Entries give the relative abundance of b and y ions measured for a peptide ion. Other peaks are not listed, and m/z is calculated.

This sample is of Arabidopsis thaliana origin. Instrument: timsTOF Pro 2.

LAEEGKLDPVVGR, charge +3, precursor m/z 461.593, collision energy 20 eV
331.209  79 y3
470.782  64 y9^2+
527.330  26 y5
599.825  100 y11^2+
635.344  95 y12^2+
642.357  20 y6
755.441  33 y7
856.441  32 b8

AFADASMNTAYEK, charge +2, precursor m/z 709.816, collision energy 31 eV
405.177  34 b4
439.219  42 y3
476.214  87 b5
510.256  100 y4
611.304  64 y5
725.346  31 y6
856.387  70 y7
943.419  83 y8
1014.456  58 y9
1129.483  82 y10
1200.520  95 y11

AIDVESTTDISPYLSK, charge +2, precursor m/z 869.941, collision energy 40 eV
300.155  66 b3
347.229  76 y3
399.224  52 b4
510.292  53 y4
528.266  45 b5
607.345  22 y5
694.377  44 y6
807.461  27 y7
817.394  60 b8
922.488  45 y8
932.421  43 b9
1023.536  100 y9
1045.505  18 b10
1124.583  66 y10
1132.537  40 b11
1211.615  62 y11
1340.658  51 y12

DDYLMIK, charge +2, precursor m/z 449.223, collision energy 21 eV
231.061  53 b2
391.237  100 y3
394.124  78 b3
504.321  91 y4
667.385  64 y5
782.412  57 y6

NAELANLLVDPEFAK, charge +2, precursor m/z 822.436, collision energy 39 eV
315.130  35 b3
428.214  62 b4
494.261  34 y4
499.251  25 b5
591.314  43 y5
706.341  70 y6
726.378  71 b7
805.409  90 y7
839.462  16 b8
918.493  100 y8
938.531  57 b9
1031.577  42 y9
1145.620  5 y10
1216.657  29 y11
1329.741  30 y12
1458.784  30 y13

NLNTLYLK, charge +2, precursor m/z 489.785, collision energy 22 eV
423.260  38 y3
536.344  68 y4
556.309  96 b5
637.392  100 y5
751.435  47 y6
832.456  38 b7

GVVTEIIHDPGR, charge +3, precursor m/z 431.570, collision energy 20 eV
256.166  44 b3
329.193  33 y3
347.685  72 y6^2+
468.749  97 y8^2+
519.272  6 y9^2+
568.807  100 y10^2+
581.279  64 y5
694.363  48 y6
807.447  26 y7

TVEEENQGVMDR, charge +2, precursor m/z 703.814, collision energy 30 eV
330.166  100 b3
421.186  18 y3
459.209  10 b4
577.276  69 y5
702.294  53 b6
705.335  76 y6
819.378  39 y7
830.353  75 b7
948.420  30 y8
1077.463  87 y9
1206.505  82 y10

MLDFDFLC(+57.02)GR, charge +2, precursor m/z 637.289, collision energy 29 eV
245.132  100 b2
360.159  56 b3
505.255  46 y4
622.254  66 b5
652.324  89 y5
767.350  27 y6
914.419  65 y7
1029.446  81 y8
1142.530  53 y9

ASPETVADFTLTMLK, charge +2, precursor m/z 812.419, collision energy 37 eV
385.172  17 b4
492.285  50 y4
656.325  100 b7
706.417  22 y6
771.352  43 b8
853.485  48 y7
968.512  36 y8
1039.549  61 y9
1138.618  30 y10
1239.665  11 y11
1368.708  23 y12

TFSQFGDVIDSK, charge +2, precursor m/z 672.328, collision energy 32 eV
249.123  58 b2
349.172  55 y3
462.256  100 y4
611.282  37 b5
676.351  48 y6
733.373  74 y7
783.331  59 b7
880.441  88 y8
1008.500  48 y9
1095.532  63 y10

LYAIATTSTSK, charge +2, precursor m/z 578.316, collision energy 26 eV
335.193  100 y3
348.192  57 b3
422.225  61 y4
461.276  43 b4
624.320  65 y6
695.357  68 y7
808.441  79 y8
879.478  28 y9
1042.542  7 y10

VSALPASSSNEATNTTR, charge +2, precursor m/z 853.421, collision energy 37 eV
371.229  79 b4
663.342  79 y6
993.460  58 y9
1080.492  100 y10
1167.524  82 y11
1329.628  32 b14
1335.614  51 y13

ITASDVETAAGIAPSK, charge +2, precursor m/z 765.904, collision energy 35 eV
286.176  64 b3
331.198  48 y3
402.235  100 y4
488.235  70 b5
572.340  36 y6
587.304  60 b6
643.377  46 y7
714.414  51 y8
815.462  44 y9
944.505  67 y10
959.468  48 b10
1043.573  59 y11
1158.600  52 y12
1245.632  17 y13